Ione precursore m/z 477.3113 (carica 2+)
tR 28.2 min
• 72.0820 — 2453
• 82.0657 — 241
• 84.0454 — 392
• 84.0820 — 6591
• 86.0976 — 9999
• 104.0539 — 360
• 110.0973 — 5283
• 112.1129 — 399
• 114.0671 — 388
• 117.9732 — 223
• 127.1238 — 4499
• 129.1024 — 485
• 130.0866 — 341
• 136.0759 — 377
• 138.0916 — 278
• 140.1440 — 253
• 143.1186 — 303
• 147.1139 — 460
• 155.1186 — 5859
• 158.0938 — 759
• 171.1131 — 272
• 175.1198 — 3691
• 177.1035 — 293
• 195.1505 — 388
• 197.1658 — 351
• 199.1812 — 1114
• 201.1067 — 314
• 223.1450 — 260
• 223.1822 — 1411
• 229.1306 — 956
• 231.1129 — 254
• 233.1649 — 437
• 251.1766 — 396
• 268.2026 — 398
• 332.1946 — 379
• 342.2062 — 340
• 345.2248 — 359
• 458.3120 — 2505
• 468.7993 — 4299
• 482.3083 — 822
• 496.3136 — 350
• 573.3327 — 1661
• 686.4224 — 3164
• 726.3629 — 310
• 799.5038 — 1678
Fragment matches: 175.1198 -> y1+, 345.2248 -> y3+, 458.3120 -> y4+, 573.3327 -> y5+, 686.4224 -> y6+, 799.5038 -> y7+, 155.1186 -> b1+, 268.2026 -> b2+, 496.3136 -> b4+, 158.0938 -> y1-NH3+, 229.1306 -> y2-NH3+, 251.1766 -> b2-NH3+, 127.1238 -> a1+, 468.7993 -> parent-NH3++, 143.1186 -> VA-CO internal, 171.1131 -> VA internal, 72.0820 -> V immonium, 84.0820 -> K-NH3 immonium, 86.0976 -> L/I immonium
Peptide call: [Delta:H(2)C(2)]-KLLDIVAR (90%)
Modifications: an acetaldehyde adduct on the N-terminus
Explained intensity: 76%
Bonds covered: 6 of 7
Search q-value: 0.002
Order taken from the database: V6-A7

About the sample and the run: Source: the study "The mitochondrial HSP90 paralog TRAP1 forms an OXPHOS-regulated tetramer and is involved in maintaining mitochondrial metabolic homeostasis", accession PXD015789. The sample originates from Homo sapiens. The proteins had been digested by trypsin. Instrument and fragmentation method: Q Exactive, HCD.